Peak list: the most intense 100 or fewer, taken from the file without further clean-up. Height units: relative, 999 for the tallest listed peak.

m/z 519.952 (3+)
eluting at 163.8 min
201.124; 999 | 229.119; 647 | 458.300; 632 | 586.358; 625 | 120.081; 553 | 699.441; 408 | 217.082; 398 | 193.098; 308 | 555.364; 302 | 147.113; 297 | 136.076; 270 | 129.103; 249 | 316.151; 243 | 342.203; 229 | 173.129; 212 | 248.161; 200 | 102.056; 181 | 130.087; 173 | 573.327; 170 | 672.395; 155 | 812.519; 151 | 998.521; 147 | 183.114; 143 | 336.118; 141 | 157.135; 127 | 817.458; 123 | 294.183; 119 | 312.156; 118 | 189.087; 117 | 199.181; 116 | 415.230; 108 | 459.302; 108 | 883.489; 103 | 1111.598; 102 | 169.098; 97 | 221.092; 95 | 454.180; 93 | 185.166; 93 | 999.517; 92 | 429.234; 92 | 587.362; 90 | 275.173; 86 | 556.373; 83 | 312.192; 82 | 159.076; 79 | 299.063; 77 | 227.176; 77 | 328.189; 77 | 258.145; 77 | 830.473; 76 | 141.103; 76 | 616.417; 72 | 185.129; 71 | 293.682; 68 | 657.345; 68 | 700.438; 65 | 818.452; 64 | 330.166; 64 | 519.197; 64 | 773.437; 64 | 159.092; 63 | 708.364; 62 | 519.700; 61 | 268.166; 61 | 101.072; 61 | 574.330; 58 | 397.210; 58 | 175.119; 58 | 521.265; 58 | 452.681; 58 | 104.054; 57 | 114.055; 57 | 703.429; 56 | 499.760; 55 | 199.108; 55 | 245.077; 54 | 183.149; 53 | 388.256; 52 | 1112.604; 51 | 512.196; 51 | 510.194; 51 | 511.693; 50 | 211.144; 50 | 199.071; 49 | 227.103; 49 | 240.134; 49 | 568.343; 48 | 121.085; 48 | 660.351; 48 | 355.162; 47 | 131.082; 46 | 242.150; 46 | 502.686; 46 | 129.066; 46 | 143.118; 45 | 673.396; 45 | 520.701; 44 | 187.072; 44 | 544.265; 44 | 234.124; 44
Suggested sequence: ISEVLDAGTVDPLTK
Assignment confidence: very high, 99%
Modifications: none
Chemical formula: C68H116N16O25
Monoisotopic mass: 1556.8298 Da
Intensity explained: 42%
Bonds covered: 11 of 14
Species: Homo sapiens
Precursor neutral mass: 1556.834 Da
Order not shown by the fragments: I1-S2, L5-D6, P12-L13
Explained peaks:
102.056	imm(E)
129.103	y1-H2O
130.087	y1-NH3
147.113	y1
173.129	a2
183.114	b2-H2O
201.124	b2
240.134	int. GTV-H2O
248.161	y2
258.145	int. GTV
294.183	int. PLT-H2O
312.156	b3-H2O
312.192	int. PLT
316.151	int. SEV
328.189	y6-NH3(2+)
330.166	b3
342.203	int. EVL
429.234	b4
458.300	y4
459.302	y4 13C
499.760	y10-H2O(2+)
573.327	y5
574.330	y5 13C
657.345	b6
672.395	y6
673.396	y6 13C
773.437	y7
830.473	y8
883.489	y9-H2O
998.521	y10-H2O
999.517	y10-H2O 13C
1111.598	y11-H2O
1112.604	y11-H2O 13C

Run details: Sample species: Homo sapiens. Sample details: material: cells; extract: HLA class I bound peptides (immunoprecipitation); fraction: SCX fraction 1. Fragmented by HCD.